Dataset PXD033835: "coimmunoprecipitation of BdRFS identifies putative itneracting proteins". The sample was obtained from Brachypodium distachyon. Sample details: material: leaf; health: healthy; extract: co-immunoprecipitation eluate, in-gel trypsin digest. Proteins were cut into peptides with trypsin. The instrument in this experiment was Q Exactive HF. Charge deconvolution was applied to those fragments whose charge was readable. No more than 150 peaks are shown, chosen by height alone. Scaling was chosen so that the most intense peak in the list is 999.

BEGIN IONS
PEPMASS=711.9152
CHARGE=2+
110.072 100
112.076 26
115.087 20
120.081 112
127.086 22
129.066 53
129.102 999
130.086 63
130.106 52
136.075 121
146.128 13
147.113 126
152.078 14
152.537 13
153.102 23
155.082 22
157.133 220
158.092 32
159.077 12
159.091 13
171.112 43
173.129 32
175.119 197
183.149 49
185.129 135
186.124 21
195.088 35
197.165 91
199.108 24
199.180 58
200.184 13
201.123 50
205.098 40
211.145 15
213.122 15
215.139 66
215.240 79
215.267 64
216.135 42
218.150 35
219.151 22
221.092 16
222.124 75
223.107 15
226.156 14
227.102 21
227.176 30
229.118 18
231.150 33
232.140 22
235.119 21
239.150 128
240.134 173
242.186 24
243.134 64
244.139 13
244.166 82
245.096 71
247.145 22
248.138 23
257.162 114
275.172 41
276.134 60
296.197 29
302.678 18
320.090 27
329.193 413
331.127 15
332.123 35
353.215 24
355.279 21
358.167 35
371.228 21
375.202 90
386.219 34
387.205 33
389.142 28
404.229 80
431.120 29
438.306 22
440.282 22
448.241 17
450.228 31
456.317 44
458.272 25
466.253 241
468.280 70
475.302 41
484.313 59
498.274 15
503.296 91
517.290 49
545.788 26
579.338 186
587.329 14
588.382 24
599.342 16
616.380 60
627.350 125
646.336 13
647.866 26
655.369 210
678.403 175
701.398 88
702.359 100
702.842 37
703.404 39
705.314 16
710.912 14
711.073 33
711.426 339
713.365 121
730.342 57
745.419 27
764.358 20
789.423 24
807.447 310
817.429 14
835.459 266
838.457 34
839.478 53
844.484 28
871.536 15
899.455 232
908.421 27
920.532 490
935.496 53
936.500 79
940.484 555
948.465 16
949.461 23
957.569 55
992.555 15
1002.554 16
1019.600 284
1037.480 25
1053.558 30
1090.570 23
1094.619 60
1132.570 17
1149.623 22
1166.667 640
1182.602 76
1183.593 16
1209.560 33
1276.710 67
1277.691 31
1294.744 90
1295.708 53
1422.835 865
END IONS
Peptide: KQFVLEVIHPGR
ID confidence: near certain, 99%
Mods: none
Formula: C66H107N19O16
Theoretical neutral mass: 1421.8143 Da
Explained intensity: 35%
Cleavages seen: 11 of 11
Measured neutral mass: 1421.816 Da
Fragment assignments: 110.072 = imm(H) | 120.081 = imm(F) | 158.092 = y1-NH3 | 175.119 = y1 | 232.140 = y2 | 239.150 = b2-H2O | 240.134 = b2-NH3 | 257.162 = b2 | 329.193 = y3 | 375.202 = internal QFV | 386.219 = b3-H2O | 387.205 = b3-NH3 | 404.229 = b3 | 448.241 = y4-H2O | 466.253 = y4 | 475.302 = a4 | 503.296 = b4 | 579.338 = y5 | 588.382 = a5 | 616.380 = b5 | 647.866 = y11²⁺ | 678.403 = y6 | 703.404 = precursor-NH3²⁺ | 745.419 = b6 | 807.447 = y7 | 844.484 = b7 | 920.532 = y8 | 957.569 = b8 | 1019.600 = y9 | 1166.667 = y10 | 1276.710 = y11-H2O | 1277.691 = y11-NH3